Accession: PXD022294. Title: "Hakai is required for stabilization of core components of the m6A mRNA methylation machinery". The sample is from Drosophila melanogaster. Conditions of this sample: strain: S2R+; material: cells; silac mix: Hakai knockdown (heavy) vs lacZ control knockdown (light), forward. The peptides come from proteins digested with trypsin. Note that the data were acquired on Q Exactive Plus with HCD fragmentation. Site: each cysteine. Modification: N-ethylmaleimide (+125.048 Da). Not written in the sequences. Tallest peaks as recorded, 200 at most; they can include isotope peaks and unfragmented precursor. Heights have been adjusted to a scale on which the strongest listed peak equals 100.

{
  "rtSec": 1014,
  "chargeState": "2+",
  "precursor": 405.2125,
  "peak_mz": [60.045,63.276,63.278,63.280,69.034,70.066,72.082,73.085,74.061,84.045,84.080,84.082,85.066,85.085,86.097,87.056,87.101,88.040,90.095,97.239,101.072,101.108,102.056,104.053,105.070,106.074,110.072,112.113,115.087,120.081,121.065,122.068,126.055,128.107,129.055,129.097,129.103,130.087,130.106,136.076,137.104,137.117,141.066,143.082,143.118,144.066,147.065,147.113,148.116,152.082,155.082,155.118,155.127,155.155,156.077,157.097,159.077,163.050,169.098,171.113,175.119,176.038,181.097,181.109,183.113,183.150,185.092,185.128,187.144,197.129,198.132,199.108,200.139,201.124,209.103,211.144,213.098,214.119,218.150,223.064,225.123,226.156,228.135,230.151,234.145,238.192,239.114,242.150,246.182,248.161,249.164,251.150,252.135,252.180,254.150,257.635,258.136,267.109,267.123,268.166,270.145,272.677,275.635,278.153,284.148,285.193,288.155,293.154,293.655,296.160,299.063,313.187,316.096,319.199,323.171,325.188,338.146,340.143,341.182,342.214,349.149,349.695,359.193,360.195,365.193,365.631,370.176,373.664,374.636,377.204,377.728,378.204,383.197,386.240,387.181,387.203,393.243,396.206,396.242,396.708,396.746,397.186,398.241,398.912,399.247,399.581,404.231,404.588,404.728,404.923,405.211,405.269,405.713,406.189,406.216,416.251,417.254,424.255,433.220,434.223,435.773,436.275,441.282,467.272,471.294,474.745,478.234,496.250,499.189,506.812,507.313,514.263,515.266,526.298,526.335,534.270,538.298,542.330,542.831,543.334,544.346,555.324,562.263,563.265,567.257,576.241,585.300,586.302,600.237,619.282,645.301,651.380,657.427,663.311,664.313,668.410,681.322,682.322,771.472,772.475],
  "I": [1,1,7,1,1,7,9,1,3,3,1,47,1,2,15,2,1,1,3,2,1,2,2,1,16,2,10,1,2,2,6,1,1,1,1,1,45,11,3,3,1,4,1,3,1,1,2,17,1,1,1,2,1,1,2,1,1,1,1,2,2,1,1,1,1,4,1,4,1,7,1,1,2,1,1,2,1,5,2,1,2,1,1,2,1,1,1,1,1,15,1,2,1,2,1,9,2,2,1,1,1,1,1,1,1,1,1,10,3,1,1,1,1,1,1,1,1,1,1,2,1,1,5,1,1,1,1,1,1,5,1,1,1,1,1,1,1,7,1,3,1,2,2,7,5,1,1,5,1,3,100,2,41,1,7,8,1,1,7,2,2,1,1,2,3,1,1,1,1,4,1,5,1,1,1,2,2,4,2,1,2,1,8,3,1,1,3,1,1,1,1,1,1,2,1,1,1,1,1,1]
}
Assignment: (pyro)-QLAHETK 0.99
Mods: cyclisation to pyroglutamate on the N-terminus | Monoisotopic mass: 808.4079 Da | Precursor mass error: +3.1 ppm | Matched intensity: 63% | Protein match: Regulator of chromosome condensation (Rcc1, P25171) | Location: 273-279 | Organism: Drosophila melanogaster | Precursor neutral mass: 808.410 Da
Ions assigned:
ion	m/z
y1	147.11
y2	248.16
y3	377.20
y4	514.26
y4(2+)	257.64
y5	585.30
y5(2+)	293.15
y6(2+)	349.70
b2	225.12
b3	296.16
b4	433.22
b5	562.26
b6	663.31
y1-H2O	129.10
y1-NH3	130.09
y2-H2O	230.15
y3-H2O	359.19
y4-H2O	496.25
y5-H2O(2+)	284.15
y6-NH3(2+)	341.18
b3-H2O	278.15
b6-H2O	645.30
a1	84.05
a2	197.13
a3	268.17
a5	534.27
p-H2O(2+)	396.21
p(2+)	405.21
internal-AHE	338.15
imm T	74.06
imm K-NH3	84.08
imm L/I	86.10
imm Q	101.07
imm K	101.11
imm E	102.06
imm H	110.07
imm K-NH3 isotope	85.09
imm L/I isotope	87.10
y1-H2O isotope	130.11
y1 isotope	148.12
a2 isotope	198.13
y2 isotope	249.16
y4(2+) isotope	258.14
y5(2+) isotope	293.66
y3-H2O isotope	360.20
y3 isotope	378.20
p-H2O(2+) isotope	396.71
p(2+) isotope	405.71
p(2+) 2nd isotope	406.22
b4 isotope	434.22
y4 isotope	515.27
b5 isotope	563.27
y5 isotope	586.30
b6 isotope	664.31